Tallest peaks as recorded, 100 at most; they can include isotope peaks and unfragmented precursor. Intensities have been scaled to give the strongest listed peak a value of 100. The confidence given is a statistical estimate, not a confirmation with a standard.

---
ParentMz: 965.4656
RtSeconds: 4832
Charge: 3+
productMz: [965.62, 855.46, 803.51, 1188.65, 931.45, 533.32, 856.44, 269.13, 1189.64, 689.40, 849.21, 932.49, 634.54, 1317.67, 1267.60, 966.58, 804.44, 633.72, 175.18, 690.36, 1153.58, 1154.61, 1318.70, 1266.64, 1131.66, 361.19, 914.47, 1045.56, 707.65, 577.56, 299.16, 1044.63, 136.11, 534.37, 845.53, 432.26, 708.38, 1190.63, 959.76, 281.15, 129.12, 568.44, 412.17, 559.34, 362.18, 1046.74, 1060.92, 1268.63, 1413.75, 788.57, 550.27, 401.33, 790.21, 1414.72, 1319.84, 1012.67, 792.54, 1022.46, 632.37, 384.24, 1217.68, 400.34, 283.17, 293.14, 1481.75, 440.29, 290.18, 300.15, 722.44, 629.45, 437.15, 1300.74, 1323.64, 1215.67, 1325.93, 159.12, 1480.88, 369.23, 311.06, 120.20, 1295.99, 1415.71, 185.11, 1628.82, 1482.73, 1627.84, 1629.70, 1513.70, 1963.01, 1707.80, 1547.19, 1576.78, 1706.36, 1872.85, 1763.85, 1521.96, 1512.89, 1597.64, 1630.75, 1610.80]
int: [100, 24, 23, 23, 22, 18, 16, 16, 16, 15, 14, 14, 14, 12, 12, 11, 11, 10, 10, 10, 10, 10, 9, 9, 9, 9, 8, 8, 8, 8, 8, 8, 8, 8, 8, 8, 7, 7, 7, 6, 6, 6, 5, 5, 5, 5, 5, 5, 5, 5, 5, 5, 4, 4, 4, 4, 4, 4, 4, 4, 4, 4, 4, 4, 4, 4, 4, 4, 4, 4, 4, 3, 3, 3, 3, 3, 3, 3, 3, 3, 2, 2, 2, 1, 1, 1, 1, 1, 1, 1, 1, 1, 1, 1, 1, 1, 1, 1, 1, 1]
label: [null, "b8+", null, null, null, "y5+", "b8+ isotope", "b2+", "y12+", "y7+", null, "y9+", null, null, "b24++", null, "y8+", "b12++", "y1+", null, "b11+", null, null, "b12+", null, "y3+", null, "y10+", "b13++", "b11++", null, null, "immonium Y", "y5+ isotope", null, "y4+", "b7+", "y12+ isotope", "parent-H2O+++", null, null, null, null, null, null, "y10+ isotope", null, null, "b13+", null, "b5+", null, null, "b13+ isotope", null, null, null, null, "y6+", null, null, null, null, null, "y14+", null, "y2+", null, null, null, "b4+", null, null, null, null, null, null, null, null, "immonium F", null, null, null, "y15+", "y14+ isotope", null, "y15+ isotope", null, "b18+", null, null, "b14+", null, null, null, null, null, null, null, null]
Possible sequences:
* MHPALSAFPSNIFYEGSLQN(+0.98)GVTAADR (0.60)
* MHPALSAFPSN(+0.98)IFYEGSLQNGVTAADR (0.15)
* MHPALSAFPSNIFYEGSLQ(+0.98)NGVTAADR (0.10)
Too few site-determining ions to place the modification firmly.
Source protein: Regulator of nonsense transcripts 1 (Upf1, Q9EPU0)
Residues: 710-736
Taxon: Mus musculus

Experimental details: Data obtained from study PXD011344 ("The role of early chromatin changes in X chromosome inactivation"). The sample originates from Mus musculus. Recorded for this sample: strain: TX1072 female embryonic stem cell line or derived clone; material: embryonic stem cell nuclear extract; extract: anti-FLAG immunoprecipitation, on-bead digest. Peptides were produced with trypsin as the protease. Data were collected with HCD fragmentation on Orbitrap Fusion. The fragment scans are low resolution (about ±0.5 m/z).